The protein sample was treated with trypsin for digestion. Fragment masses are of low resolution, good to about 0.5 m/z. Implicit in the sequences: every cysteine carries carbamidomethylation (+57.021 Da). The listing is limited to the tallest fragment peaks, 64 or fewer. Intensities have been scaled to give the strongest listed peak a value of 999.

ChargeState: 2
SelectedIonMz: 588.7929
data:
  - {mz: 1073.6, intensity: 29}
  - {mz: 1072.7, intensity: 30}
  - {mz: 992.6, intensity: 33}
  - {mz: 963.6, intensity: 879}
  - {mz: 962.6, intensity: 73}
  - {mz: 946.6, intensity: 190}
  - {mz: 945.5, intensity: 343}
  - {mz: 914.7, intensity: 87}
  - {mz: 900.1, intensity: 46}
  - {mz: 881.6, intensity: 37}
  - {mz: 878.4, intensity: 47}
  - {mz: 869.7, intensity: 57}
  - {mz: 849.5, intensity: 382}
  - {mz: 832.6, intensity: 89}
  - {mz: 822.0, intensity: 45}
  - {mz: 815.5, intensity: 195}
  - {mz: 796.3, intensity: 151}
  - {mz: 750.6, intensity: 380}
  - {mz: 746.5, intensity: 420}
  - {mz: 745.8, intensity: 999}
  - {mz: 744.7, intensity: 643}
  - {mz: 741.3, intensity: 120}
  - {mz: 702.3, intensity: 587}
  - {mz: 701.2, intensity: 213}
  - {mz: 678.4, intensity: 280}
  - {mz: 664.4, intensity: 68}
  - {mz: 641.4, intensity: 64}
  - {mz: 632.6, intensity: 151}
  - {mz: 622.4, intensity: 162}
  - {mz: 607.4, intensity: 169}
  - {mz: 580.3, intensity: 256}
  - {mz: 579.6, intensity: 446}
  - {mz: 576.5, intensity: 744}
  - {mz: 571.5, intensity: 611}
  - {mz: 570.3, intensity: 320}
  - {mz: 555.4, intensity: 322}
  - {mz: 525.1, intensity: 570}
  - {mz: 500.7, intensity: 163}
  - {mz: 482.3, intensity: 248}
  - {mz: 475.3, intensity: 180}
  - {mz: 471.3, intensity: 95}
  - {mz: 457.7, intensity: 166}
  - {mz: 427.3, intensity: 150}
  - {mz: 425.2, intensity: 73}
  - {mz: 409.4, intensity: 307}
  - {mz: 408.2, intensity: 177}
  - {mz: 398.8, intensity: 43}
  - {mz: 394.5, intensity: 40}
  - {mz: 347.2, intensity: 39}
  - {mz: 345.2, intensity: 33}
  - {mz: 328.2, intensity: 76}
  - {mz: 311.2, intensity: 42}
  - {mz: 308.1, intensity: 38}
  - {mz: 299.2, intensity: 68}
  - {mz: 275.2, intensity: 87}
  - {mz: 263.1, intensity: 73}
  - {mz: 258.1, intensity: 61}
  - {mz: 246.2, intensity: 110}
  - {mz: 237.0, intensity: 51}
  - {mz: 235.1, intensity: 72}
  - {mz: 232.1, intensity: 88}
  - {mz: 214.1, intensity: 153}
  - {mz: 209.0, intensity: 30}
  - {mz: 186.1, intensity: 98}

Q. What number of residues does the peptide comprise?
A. 9 residues long.

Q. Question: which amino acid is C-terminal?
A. R, arginine.

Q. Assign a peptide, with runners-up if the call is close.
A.
#1 NVNFFQQNR[Label:13C(6)15N(4)] (prob. 99%)

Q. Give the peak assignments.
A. a2 186.1, b2 214.1, y2 299.2, b3-17 311.2, b3 328.2, y6^2+ 425.2, y3 427.3, b4 475.3, y7^2+ 482.3, y4 555.4, p-18^2+ 579.6, b5 622.4, y5 702.3, y6 849.5, b7 878.4, y7 963.6, b8 992.6

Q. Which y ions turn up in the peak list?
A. y2, y3, y4, y5, y6 and y7.